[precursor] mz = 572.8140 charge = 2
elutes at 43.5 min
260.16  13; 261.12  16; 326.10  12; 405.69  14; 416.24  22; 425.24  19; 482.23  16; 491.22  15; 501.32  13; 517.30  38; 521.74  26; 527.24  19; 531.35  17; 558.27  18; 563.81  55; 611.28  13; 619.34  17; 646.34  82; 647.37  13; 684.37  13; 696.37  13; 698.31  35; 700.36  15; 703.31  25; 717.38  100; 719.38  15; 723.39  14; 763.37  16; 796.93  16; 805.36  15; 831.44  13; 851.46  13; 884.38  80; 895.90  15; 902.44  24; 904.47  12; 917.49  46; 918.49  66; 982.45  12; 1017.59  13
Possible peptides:
1. QVSLAELQEK (90%)
Molecular formula: C49H85N13O18
Error: -0.1 ppm
Protein's organism: Flavobacterium johnsoniae
Observed mass: 1143.613 Da
Residues the ladder does not order: Q1-V2, S3-L4, L7-K10
Fragment ions:
260.16  13 ?; 261.12  16 ?; 326.10  12 ?; 405.69  14 ?; 416.24  22 ?; 425.24  19 ?; 482.23  16 ?; 491.22  15 ?; 501.32  13 ?; 517.30  38 y4; 521.74  26 ?; 527.24  19 ?; 531.35  17 ?; 558.27  18 ?; 563.81  55 precursor-H2O++; 611.28  13 ?; 619.34  17 ?; 646.34  82 y5; 647.37  13 ?; 684.37  13 ?; 696.37  13 ?; 698.31  35 ?; 700.36  15 y6-NH3; 703.31  25 ?; 717.38  100 y6; 719.38  15 ?; 723.39  14 b7-H2O; 763.37  16 ?; 796.93  16 ?; 805.36  15 ?; 831.44  13 ?; 851.46  13 b8-H2O; 884.38  80 ?; 895.90  15 ?; 902.44  24 ?; 904.47  12 ?; 917.49  46 y8; 918.49  66 ?; 982.45  12 ?; 1017.59  13 ?

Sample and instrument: The material is from Flavobacterium johnsoniae. Conditions of this sample: medium: CYE medium. Peptides were generated by digestion with trypsin. Measurements were performed with timsTOF Pro as the instrument.